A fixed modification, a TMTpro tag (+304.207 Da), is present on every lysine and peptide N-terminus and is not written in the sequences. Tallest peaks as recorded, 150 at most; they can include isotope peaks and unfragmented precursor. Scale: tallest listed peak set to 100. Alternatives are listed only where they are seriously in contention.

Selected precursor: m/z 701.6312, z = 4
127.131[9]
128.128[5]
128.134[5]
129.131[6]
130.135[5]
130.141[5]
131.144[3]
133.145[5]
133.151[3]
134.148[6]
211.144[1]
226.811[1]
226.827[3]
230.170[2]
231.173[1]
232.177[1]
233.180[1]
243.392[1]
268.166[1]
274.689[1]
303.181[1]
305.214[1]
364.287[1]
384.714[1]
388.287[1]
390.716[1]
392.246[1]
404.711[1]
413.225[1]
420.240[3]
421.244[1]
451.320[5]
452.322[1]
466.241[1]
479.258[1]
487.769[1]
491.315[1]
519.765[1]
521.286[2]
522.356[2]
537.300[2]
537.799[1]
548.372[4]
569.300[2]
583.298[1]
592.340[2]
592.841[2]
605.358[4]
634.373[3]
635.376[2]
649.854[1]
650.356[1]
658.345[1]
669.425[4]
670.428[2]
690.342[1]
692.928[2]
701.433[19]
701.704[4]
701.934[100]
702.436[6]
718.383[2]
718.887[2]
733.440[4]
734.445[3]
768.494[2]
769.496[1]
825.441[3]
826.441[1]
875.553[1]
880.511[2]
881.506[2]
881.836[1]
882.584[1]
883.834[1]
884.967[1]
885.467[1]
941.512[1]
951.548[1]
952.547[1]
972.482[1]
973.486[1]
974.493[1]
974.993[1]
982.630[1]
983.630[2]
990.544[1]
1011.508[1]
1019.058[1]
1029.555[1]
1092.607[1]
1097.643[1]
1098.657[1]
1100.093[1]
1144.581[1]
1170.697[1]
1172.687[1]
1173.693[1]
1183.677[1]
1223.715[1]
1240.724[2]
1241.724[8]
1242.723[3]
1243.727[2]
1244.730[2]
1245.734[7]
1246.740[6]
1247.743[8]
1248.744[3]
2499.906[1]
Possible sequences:
#1 SVNYGPLGYIHN(+0.98)GKIDYQR [secure]
Monoisotopic mass: 2802.4950 Da | Precursor error: +0.2 ppm | Measured neutral mass: 2802.496 Da | Stretches of unproven order: Y4-G5, Y9-I10, G13-D16, Q18-R19
Peak identities:
127.131	reporter
128.128	reporter
128.134	reporter
129.131	reporter
130.135	reporter
130.141	reporter
131.144	reporter
133.145	reporter
133.151	reporter
134.148	reporter
303.181	y2
305.214	cleaved tag
392.246	b1
466.241	y3
479.258	y9+++
491.315	b2
592.340	y7++
592.841	y7++ iso1
605.358	b3
649.854	y8++
650.356	y8++ iso1
718.383	y9++
718.887	y9++ iso1
825.441	b5
826.441	b5 iso1
884.967	y12++
885.467	y12++ iso1
941.512	y13++
1092.607	b8
1183.677	y7

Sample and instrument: Digestion: trypsin. The peptides were measured on Orbitrap Fusion Lumos.